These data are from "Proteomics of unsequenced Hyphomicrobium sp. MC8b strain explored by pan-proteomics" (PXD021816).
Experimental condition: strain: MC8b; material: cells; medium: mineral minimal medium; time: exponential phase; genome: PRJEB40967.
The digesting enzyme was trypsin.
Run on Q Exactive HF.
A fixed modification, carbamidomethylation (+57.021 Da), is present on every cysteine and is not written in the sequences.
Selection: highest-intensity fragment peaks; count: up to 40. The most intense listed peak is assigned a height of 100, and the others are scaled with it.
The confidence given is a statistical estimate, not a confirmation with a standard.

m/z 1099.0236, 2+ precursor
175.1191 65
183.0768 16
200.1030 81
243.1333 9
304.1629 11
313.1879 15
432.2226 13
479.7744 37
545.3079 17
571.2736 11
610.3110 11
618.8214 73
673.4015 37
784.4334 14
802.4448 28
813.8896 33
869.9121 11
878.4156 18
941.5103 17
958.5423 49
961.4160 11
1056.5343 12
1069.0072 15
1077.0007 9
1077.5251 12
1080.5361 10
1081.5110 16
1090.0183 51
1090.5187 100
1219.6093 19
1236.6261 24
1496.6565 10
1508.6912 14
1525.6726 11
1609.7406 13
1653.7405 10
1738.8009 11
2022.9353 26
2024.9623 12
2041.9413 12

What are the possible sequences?
AQIEETSSDYDREKLQER
Estimated confidence: 99%

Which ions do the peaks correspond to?
175.1191 [y1]; 183.0768 [b2-NH3]; 200.1030 [b2]; 243.1333 [internal-IE]; 304.1629 [y2]; 313.1879 [b3]; 432.2226 [y3]; 545.3079 [y4]; 571.2736 [b5]; 610.3110 [y9-NH3 2+]; 618.8214 [y9 2+]; 673.4015 [y5]; 784.4334 [y6-H2O]; 802.4448 [y6]; 813.8896 [y13 2+]; 869.9121 [y14-NH3 2+]; 878.4156 [y14 2+]; 941.5103 [y7-NH3]; 958.5423 [y7]; 961.4160 [b9]; 1056.5343 [y8-NH3]; 1090.0183 [prec-H2O 2+]; 1090.5187 [prec-NH3 2+]; 1219.6093 [y9-NH3]; 1236.6261 [y9]; 1508.6912 [y12-NH3]; 1609.7406 [y13-NH3]; 1738.8009 [y14-NH3]; 2022.9353 [b17]